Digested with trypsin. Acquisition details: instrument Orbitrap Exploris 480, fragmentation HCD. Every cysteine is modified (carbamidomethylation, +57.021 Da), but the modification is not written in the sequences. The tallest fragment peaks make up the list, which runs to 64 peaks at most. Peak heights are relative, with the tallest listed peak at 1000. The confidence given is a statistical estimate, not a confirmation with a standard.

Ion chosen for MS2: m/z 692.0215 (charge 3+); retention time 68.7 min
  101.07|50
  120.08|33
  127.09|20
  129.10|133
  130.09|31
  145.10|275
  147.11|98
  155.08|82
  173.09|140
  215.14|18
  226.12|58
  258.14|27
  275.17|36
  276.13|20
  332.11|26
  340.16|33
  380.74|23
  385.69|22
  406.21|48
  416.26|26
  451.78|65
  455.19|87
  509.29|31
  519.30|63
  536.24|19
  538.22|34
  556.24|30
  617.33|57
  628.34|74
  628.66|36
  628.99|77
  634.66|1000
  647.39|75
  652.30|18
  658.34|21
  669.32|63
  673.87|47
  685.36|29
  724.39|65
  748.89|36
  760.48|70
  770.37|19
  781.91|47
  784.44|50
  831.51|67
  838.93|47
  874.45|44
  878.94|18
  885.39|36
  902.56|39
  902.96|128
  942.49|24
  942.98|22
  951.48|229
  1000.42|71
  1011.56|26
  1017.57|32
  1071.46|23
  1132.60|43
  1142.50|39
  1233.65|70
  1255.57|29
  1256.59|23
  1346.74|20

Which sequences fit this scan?
* TAPGANDTLTDDAALKIMQK - 99%

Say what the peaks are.
101.07 imm Q, 129.10 y1-H2O, 130.09 y1-NH3, 145.10 a2, 147.11 y1, 155.08 b2-H2O, 173.09 b2, 215.14 TL internal, 226.12 APG internal, 258.14 y2-NH3, 275.17 y2, 332.11 TDD internal, 340.16 PGAN internal, 380.74 y6^2, 406.21 y3, 416.26 y7^2, 451.78 y8^2, 455.19 PGAND internal, 509.29 y9^2, 519.30 y4, 556.24 PGANDT internal, 617.33 y11^2, 634.66 y18^3, 647.39 y5, 658.34 y19^3, 673.87 y12^2, 724.39 y13^2, 760.48 y6, 781.91 y14^2, 831.51 y7, 838.93 y15^2, 874.45 y16^2, 902.96 y17^2, 942.49 y18-H2O^2, 942.98 y18-NH3^2, 951.48 y18^2, 1017.57 y9, 1132.60 y10, 1233.65 y11, 1346.74 y12